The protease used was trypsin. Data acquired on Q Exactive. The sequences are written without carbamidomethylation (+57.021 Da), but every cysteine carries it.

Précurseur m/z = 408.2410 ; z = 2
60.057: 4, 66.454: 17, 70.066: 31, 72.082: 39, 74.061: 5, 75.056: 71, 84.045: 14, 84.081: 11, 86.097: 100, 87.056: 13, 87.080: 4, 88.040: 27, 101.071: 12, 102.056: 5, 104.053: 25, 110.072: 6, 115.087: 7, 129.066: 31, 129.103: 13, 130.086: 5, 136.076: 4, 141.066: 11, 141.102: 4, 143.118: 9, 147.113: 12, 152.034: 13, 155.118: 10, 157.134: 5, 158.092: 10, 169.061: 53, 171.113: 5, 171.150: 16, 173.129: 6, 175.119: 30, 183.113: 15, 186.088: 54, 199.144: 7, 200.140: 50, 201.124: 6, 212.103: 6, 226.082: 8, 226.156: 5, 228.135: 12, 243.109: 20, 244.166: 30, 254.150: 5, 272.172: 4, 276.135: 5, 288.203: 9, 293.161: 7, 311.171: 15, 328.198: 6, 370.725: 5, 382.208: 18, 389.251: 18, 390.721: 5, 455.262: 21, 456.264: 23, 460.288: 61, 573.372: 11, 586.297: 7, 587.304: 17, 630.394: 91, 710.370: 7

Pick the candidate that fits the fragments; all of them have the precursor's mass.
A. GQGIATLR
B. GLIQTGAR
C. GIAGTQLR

GQGIATLR, choice A. Matching b and y ions: 8 for A, 2 for B and 3 for C.

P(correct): 99%
Labelled peaks:
ion	m/z
immonium L/I	86.10
y6+	630.39
y4+	460.29
b2+	186.09
b2-NH3+	169.06
y1+	175.12
b3+	243.11
y3+	389.25
immonium Q-NH3	84.05
immonium Q	101.07
y5+	573.37
a2+	158.09
y2+	288.20
b3-NH3+	226.08
y7-H2O++	370.73
immonium T	74.06